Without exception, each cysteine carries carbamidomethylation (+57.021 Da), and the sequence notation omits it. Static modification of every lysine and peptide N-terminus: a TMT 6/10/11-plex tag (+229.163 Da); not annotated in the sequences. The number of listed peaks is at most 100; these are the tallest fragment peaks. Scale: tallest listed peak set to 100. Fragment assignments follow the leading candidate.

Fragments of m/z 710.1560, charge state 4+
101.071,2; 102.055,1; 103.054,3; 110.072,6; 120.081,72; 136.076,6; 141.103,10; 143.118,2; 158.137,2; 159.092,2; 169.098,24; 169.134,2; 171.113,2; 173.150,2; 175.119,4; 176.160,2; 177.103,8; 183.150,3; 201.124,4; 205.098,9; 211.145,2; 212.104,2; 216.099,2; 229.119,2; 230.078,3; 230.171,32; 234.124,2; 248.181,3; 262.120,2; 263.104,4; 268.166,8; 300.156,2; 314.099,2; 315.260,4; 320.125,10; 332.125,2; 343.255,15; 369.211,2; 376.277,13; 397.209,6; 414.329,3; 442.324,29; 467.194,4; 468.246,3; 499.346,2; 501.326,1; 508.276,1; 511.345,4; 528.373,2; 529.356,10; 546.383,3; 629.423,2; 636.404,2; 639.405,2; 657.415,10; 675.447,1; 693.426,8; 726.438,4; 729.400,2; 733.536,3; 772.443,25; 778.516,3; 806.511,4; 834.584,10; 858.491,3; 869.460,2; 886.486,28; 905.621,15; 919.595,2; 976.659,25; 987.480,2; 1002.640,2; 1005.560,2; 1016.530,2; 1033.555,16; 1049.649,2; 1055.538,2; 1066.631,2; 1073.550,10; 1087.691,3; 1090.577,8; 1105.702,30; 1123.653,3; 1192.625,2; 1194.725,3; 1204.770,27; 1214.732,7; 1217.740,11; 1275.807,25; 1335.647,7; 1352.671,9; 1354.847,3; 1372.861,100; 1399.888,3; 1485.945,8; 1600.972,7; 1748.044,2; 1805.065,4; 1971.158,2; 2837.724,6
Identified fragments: y1 +K (376.28) | y2 +K (733.54) | y3 +T (834.58) | y4 +A (905.62) | y5 +A (976.66) | y6 +E (1105.70) | y7 +V (1204.77) | y8 +A (1275.81) | y9 +P (1372.86) | y10 +L (1485.95) | y11 +D (1600.97) | y12 +F (1748.04) | y13 +G (1805.07) | b1 +L (343.26) | b2 +V (442.32) | b3 +S (529.36) | b4 +Q (657.42) | b5 +D (772.44) | b6 +N (886.49) | b7 +F (1033.56) | b8 +G (1090.58) | b10 +FD (1352.67) | y6-18 (1087.69) | y9-18 (1354.85) | b3-18 (511.35) | b4-18 (639.41) | b6-17 (869.46) | b7-17 (1016.53) | b8-17 (1073.55) | b10-17 (1335.65) | a1 (315.26) | a2 (414.33) | a4 (629.42) | a6 (858.49) | a7 (1005.56) | int(PA-28) (141.10) | int(AV-28) (143.12) | int(PA) (169.10) | int(AV) (171.11) | int(FG-28) (177.10) | int(LP-28) (183.15) | int(DL-28) (201.12) | int(FG) (205.10) | int(LP) (211.15) | int(SQ) (216.10) | int(DL) (229.12) | int(DN) (230.08) | int(NF-28) (234.12) | int(NF) (262.12) | int(FD) (263.10) | int(PAV) (268.17) | int(AVE) (300.16) | int(GFD) (320.13) | int(DLPA) (397.21) | int(FGFD) (467.19) | int(PAVEA) (468.25) | Q immonium (101.07) | E immonium (102.06) | F immonium (120.08) | intact tag (230.17)
Possible sequences:
  LVSQDNFGFDLPAVEAATKK (near certain)
PTMs: only the fixed ones; Formula: C121[13C]12H212N27[15N]3O37; Cleavages seen: 19 of 19; Protein match: Spectrin beta chain, non-erythrocytic 1 (SPTBN1, Q01082); Protein positions: 444-463

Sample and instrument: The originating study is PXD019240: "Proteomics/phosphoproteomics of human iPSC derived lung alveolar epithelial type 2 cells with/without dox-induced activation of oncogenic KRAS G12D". Sample origin: Homo sapiens. The sample: strain: iPSC line with NKX2-1 GFP and SFTPC tdTomato reporters; material: iPSC-derived alveolar epithelial type 2 cells; genotype: doxycycline-inducible KRAS G12D in AAVS1; extract: whole proteome; tmt mix: doxycycline vs vehicle. The digestion used trypsin. What were the spectra measured on? Q Exactive HF-X. The software merged each recognised isotope cluster into one peak at charge 1.